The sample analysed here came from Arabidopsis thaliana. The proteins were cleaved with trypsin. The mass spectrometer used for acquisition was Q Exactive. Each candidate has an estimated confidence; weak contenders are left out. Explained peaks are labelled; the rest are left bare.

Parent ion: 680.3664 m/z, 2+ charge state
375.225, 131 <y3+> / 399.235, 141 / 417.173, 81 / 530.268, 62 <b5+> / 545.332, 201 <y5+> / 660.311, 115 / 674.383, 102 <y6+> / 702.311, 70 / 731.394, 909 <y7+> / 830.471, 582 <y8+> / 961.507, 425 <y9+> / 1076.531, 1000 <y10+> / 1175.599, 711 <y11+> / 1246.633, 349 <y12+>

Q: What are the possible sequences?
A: IAVDMVGEGLVEK
How sure: 0.99

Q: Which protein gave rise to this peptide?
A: Pyruvate, phosphate dikinase 1, chloroplastic (PPDK, O23404), residues 439 to 451; number of other genes with the same peptide: 3.